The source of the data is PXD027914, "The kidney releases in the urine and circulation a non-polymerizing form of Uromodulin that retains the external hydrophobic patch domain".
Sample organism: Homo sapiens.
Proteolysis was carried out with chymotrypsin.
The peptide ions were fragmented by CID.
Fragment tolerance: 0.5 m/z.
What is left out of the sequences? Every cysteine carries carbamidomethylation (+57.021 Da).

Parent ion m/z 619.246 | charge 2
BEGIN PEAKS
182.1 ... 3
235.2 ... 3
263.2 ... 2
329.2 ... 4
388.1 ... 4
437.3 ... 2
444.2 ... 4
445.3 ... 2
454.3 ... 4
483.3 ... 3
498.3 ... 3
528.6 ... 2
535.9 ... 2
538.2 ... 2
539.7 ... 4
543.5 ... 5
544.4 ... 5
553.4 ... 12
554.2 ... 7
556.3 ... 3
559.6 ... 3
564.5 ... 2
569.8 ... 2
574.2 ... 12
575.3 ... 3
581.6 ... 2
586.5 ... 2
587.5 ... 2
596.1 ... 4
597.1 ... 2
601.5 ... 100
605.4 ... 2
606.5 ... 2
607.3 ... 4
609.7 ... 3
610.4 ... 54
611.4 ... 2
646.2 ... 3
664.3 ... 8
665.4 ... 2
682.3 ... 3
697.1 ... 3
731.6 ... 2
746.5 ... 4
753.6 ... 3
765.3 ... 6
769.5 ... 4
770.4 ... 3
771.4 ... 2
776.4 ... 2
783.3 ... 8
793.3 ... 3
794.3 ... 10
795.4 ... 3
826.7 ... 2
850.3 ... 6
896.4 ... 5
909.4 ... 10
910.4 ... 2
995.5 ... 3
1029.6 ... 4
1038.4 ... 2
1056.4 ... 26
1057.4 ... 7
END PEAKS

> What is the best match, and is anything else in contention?
GIGCGEGYDFY
Estimated probability: 0.99
Competing matches: nothing close

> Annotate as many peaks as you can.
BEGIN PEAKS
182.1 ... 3 y1
235.2 ... 3 n/a
263.2 ... 2 n/a
329.2 ... 4 y2
388.1 ... 4 b4
437.3 ... 2 n/a
444.2 ... 4 y3
445.3 ... 2 n/a
454.3 ... 4 n/a
483.3 ... 3 n/a
498.3 ... 3 n/a
528.6 ... 2 n/a
535.9 ... 2 n/a
538.2 ... 2 n/a
539.7 ... 4 n/a
543.5 ... 5 n/a
544.4 ... 5 n/a
553.4 ... 12 n/a
554.2 ... 7 n/a
556.3 ... 3 b6-H2O
559.6 ... 3 n/a
564.5 ... 2 n/a
569.8 ... 2 n/a
574.2 ... 12 b6
575.3 ... 3 b6 13C
581.6 ... 2 n/a
586.5 ... 2 n/a
587.5 ... 2 n/a
596.1 ... 4 n/a
597.1 ... 2 n/a
601.5 ... 100 n/a
605.4 ... 2 n/a
606.5 ... 2 n/a
607.3 ... 4 y4
609.7 ... 3 n/a
610.4 ... 54 p-H2O++
611.4 ... 2 n/a
646.2 ... 3 y5-H2O
664.3 ... 8 y5
665.4 ... 2 y5 13C
682.3 ... 3 n/a
697.1 ... 3 n/a
731.6 ... 2 n/a
746.5 ... 4 n/a
753.6 ... 3 n/a
765.3 ... 6 n/a
769.5 ... 4 n/a
770.4 ... 3 n/a
771.4 ... 2 n/a
776.4 ... 2 b8-H2O
783.3 ... 8 n/a
793.3 ... 3 y6
794.3 ... 10 b8
795.4 ... 3 b8 13C
826.7 ... 2 n/a
850.3 ... 6 y7
896.4 ... 5 n/a
909.4 ... 10 b9
910.4 ... 2 b9 13C
995.5 ... 3 n/a
1029.6 ... 4 n/a
1038.4 ... 2 b10-H2O
1056.4 ... 26 b10
1057.4 ... 7 b10 13C
END PEAKS

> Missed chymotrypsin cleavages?
Uncut after Y8 and F10; total 2.

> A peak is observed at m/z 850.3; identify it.
Peak m/z 850.3 -> y7: the last 7 residues (GEGYDFY), charge 1+.